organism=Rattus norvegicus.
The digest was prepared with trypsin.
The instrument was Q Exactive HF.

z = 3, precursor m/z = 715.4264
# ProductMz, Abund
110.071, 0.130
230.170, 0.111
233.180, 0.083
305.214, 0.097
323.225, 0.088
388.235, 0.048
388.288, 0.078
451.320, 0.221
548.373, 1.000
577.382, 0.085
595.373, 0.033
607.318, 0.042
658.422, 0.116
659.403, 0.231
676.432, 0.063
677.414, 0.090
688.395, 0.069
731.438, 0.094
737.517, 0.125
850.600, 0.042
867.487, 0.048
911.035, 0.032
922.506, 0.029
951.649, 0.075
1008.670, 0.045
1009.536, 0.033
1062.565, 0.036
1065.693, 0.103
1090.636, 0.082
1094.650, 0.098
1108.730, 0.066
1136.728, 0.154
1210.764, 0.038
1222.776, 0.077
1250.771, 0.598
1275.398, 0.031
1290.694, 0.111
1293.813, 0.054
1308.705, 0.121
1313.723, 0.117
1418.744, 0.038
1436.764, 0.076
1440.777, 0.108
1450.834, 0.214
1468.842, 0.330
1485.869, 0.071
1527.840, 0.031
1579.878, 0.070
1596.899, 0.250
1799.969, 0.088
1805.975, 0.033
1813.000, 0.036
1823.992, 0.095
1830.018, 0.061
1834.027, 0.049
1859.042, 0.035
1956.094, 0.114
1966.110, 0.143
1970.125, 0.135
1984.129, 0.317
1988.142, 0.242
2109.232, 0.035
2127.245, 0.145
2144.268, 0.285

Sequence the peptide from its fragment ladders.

The precursor sits at m/z 715.4264 with charge 3+, so the neutral mass is 2143.257 Da.

y-ion series, C-terminus onward, starting at 19.018 (water plus a proton):
y1 451.320: +432.302 = K(+304.21)
y2 548.373: +97.053 = P
y3 676.432: +128.059 = Q
Remaining mass between the last y ion and MH+: 1467.83 = an unassigned stretch

We read the b series from the N-terminus, starting from a proton (1.007):
b1 737.517: +736.510 = K(+304.21) with the terminal +304.21
b2 850.600: +113.083 = L/I
b3 951.649: +101.049 = T
b4 1008.670: +57.021 = G
b5 1065.693: +57.023 = G
b6 1136.728: +71.035 = A
b7 1250.771: +114.043 = N
b 1468.842: +218.071 = a gap that may be A + M(+15.99), or M + S (this step gives no order)
b 1596.899: +128.057 = Q
(MH+ - H2O) less the final b ion: 529.36 = a gap that may be K(+304.21) + P (this step gives no order)

These singly charged ions give only part of the sequence: (+304.21)-K(+304.21)LTGGAN(218.071 Da)QPK(+304.21). L stands for leucine or isoleucine, which have the same mass.

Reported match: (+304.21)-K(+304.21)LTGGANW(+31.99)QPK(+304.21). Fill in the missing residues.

218.071 = W(+31.99) (calculated 218.069)
The whole peptide comes to 2143.257 Da, against 2143.257 measured.

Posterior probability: 90%
Peak identities: cleaved tag at 305.214, y1 at 451.320, y2 at 548.373, y3-H2O at 658.422, y3-NH3 at 659.403, y3 at 676.432, b1 at 737.517, b2 at 850.600, b3 at 951.649, b4 at 1008.670, b5 at 1065.693, a6 at 1108.730, b6 at 1136.728, a7 at 1222.776, b7 at 1250.771, b8-H2O at 1450.834, b8 at 1468.842, b9-NH3 at 1579.878, b9 at 1596.899, precursor at 2144.268